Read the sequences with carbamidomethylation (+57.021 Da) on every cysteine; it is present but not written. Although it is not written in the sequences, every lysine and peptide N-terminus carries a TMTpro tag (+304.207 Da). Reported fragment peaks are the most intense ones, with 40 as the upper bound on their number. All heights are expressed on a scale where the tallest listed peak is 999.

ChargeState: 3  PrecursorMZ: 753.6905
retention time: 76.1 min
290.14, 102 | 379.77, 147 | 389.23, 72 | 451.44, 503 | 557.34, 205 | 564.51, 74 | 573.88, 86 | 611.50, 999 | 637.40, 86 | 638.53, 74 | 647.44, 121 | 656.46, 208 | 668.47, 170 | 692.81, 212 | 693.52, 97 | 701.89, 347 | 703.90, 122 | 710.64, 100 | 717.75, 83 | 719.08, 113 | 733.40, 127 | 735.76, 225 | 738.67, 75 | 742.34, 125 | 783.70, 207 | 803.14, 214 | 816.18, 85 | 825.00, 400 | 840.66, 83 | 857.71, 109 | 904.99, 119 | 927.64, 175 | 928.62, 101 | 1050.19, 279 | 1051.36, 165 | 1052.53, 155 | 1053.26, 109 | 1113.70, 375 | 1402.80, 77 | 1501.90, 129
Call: SFEDGSGECEVFCK [very strong, 99%]
Formula: C84[13C]14H149N19[15N]4O33S2 | Theoretical neutral mass: 2258.0481 Da | Error: +0.7 ppm | Matched intensity: 60% | Protein match: Heat shock 70 kDa protein 4L (HSPA4L, O95757) | Termini: one end was not made by the enzyme
Identified fragments: 451.44 (y1) | 557.34 (b8 2+) | 573.88 (y6 2+) | 611.50 (y2) | 637.40 (b9 2+) | 668.47 (b3) | 701.89 (b10 2+) | 710.64 (y9 2+) | 783.70 (b4) | 816.18 (b12-H2O 2+) | 825.00 (b12 2+) | 840.66 (b5 or y4-NH3) | 857.71 (y4) | 904.99 (b13 2+) | 927.64 (b6) | 928.62 (b6 M+1) | 1113.70 (b8) | 1402.80 (b10) | 1501.90 (b11)

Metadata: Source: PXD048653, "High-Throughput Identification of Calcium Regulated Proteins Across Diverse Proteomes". organism=Homo sapiens. Conditions of this sample: strain: HEK293T; material: cell lysate, soluble fraction after heating; treatment: thermal gradient 42-62 °C (PISA). Proteins were subjected to digestion with trypsin. Precursors were fragmented using CID; instrument: Orbitrap Eclipse. Expect fragment mass errors of up to 0.5 m/z.